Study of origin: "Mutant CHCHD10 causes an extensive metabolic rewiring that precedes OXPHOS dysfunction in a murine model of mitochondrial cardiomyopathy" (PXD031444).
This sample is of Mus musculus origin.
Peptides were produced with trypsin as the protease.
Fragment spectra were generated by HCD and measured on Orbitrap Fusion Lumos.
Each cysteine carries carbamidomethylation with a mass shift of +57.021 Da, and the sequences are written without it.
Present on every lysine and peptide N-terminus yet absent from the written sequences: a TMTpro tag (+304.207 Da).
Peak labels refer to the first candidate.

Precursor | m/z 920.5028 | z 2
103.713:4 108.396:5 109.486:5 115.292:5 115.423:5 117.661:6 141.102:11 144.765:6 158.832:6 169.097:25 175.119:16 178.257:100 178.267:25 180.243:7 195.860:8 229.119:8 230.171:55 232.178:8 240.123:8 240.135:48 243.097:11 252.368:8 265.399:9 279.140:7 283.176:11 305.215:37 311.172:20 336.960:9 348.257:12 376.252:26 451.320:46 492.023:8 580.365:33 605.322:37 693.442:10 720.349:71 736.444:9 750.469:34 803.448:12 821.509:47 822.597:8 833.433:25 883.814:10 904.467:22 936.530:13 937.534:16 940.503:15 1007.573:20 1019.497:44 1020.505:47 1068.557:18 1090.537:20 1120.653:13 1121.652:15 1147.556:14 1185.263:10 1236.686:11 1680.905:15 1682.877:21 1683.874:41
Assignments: 451.320 = y1, 580.365 = y2, 693.442 = y3, 750.469 = y4, 821.509 = y5, 936.530 = y6, 1007.573 = y7, 1120.653 = y8, 376.252 = b1, 605.322 = b3, 720.349 = b4, 833.433 = b5, 904.467 = b6, 1019.497 = b7, 1090.537 = b8, 1147.556 = b9, 348.257 = a1, 229.119 = int DL, 305.215 = tag ion, 1020.505 = b7 13C, 1121.652 = y8 13C
Likeliest peptide: ANDDLADAGLEK, 0.99
Formula: C66[13C]14H132N16[15N]4O28
Precursor mass error: +2.1 ppm
Intensity explained: 49%
Backbone bonds with an ion: 10 of 11
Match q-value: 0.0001
Observed mass: 1838.991 Da
Order not shown by the fragments: N2-D3